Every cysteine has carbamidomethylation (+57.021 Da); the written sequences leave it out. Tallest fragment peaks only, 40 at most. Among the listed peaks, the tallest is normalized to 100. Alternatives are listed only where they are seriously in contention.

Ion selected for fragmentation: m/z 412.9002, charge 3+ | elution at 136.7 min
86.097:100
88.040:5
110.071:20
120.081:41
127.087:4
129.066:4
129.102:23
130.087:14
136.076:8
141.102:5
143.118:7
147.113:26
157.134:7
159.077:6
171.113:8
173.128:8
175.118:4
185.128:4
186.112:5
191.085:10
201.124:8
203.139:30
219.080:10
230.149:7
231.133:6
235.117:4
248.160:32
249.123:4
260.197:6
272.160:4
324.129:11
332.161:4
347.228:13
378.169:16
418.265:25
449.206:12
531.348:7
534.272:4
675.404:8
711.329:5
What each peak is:
86.10  imm L/I
129.10  y1-H2O
130.09  y1-NH3
143.12  int LG-CO
147.11  y1
157.13  int AL-CO
171.11  int LG
185.13  int AL
201.12  y4-NH3++
230.15  y2-H2O
231.13  y2-NH3
248.16  y2
272.16  int SLA
347.23  y3
378.17  b3
418.27  y4
449.21  b4
531.35  y5
675.40  y7
First choice: TLM[Dioxidation]ALGSLAVTK (85%)
Calculated mass: 1235.6795 Da | Mass error: -0.6 ppm | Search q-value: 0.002 | Precursor neutral mass: 1235.679 Da | Stretches of unproven order: T1-M3, G6-S7

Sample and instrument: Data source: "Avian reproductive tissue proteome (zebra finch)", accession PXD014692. The sample was taken from Taeniopygia guttata. Conditions of this sample: run type: fraction series; extract: RIPA buffer protein extract, SDS-PAGE in-gel tryptic digest. Digestion of the proteins employed trypsin. Data were collected with HCD fragmentation on Q Exactive.